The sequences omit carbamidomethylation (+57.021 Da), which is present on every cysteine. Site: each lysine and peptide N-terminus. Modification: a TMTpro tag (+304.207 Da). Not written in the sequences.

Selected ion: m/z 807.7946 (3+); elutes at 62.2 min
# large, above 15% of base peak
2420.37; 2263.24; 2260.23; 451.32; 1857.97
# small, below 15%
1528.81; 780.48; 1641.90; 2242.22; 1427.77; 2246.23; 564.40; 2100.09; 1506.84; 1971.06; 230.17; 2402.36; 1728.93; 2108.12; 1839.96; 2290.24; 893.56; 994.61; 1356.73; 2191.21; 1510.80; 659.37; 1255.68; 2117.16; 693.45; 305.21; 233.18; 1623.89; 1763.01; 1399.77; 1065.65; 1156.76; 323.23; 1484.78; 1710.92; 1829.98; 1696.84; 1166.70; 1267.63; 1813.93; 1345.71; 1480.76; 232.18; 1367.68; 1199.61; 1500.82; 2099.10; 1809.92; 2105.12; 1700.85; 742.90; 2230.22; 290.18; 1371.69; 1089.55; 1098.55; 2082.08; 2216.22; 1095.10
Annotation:
451.32 → y_1
564.40 → y_2
693.45 → y_3
780.48 → y_4
893.56 → y_5
994.61 → y_6
1065.65 → y_7
1166.70 → y_8
1255.68 → b_5
1356.73 → b_6
1427.77 → b_7
1528.81 → b_8
1641.90 → b_9
1728.93 → b_10
1857.97 → b_11
1971.06 → b_12
1510.80 → b_8-H2O
1623.89 → b_9-H2O
1710.92 → b_10-H2O
1839.96 → b_11-H2O
1399.77 → a_7
1500.82 → a_8
1829.98 → a_11
305.21 → tag ion
Putative IDs: {"Q(-17.03)KDYETATLSEIK": 0.70}

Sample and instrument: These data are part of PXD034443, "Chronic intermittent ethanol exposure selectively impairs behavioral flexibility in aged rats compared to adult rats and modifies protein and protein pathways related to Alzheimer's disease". Sample species: Rattus norvegicus. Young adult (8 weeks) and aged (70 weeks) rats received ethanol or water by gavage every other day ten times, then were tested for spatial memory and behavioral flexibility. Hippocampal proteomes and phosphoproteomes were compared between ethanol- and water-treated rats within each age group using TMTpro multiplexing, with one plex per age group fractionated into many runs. Digestion enzyme: trypsin. MS used: Q Exactive HF.